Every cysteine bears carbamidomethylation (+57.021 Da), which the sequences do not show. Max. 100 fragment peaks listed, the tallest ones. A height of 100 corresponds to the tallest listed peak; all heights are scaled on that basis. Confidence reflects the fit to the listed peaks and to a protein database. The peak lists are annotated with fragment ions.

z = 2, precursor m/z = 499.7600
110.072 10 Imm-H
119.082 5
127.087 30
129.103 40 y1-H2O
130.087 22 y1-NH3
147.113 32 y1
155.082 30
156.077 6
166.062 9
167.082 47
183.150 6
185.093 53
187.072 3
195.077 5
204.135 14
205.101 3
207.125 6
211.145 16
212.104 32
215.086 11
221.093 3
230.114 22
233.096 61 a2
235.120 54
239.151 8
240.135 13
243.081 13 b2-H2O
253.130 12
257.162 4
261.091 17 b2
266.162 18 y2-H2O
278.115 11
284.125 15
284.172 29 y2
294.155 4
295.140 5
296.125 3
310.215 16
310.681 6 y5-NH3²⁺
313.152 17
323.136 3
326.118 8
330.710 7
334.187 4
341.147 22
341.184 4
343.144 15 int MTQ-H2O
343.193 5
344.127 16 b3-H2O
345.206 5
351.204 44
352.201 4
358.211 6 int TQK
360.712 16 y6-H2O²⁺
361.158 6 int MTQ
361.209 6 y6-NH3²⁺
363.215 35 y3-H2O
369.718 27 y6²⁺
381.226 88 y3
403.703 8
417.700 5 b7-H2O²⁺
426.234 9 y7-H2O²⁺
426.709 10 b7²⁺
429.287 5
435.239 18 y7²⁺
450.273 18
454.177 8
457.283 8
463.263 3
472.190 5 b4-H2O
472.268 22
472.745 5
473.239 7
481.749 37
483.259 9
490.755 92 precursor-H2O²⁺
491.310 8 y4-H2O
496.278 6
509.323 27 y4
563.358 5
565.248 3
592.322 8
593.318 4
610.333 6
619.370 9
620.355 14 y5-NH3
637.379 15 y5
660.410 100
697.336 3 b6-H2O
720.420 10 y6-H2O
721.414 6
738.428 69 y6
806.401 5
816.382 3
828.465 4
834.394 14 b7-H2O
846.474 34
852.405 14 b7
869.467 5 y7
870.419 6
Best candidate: EMTQKPHK - 0.99
Explained intensity: 47%; Bond coverage: 7 of 7; Protein's organism: Homo sapiens; Observed mass: 997.505 Da; Order taken from the database: none

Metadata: This sample is of Homo sapiens origin. Precursor fragmentation: HCD.